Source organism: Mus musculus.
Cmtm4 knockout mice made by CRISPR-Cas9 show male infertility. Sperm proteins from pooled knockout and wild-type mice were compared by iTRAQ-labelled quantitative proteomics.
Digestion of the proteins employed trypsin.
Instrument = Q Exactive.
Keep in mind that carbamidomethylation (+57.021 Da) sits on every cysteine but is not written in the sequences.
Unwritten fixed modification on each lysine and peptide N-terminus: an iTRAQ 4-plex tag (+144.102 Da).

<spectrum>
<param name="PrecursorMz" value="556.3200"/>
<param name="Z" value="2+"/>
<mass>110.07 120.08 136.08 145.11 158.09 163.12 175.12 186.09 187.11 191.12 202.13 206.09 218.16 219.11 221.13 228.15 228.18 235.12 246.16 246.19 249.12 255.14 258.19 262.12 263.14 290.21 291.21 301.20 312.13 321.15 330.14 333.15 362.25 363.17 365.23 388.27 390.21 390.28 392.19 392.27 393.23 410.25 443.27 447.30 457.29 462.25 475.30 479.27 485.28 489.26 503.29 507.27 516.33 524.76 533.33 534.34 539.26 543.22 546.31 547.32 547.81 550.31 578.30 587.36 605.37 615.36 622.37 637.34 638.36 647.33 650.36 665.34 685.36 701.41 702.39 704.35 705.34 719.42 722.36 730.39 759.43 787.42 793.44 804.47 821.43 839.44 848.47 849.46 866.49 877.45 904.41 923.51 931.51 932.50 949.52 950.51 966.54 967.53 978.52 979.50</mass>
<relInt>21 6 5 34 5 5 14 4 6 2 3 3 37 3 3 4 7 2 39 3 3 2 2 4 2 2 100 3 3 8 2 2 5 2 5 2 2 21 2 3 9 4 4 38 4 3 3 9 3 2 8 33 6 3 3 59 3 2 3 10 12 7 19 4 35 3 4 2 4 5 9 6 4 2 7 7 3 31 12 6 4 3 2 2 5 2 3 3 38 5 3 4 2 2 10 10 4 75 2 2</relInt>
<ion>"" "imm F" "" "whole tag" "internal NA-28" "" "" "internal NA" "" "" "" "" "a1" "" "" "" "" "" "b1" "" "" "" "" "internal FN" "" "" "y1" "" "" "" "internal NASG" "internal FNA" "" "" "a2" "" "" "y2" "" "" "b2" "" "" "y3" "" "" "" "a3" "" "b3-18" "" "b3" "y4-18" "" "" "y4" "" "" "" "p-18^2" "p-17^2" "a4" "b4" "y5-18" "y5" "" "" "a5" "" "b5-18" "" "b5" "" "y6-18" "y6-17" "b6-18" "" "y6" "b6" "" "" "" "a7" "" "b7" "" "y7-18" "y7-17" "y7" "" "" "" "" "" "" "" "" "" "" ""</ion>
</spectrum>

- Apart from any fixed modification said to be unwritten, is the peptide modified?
  No, none.

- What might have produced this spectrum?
  TFNASGVK (99%)

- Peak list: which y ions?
  y1, y2, y3, y4, y5, y6 and y7.

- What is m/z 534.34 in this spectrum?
  Peak at m/z 534.34, assigned y4: the last 4 residues (SGVK), charge 1+.

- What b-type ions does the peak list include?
  b1, b2, b3, b4, b5, b6 and b7.

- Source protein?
  Adhesion G-protein coupled receptor G2 (Adgrg2, Q8CJ12), residues 89 to 96.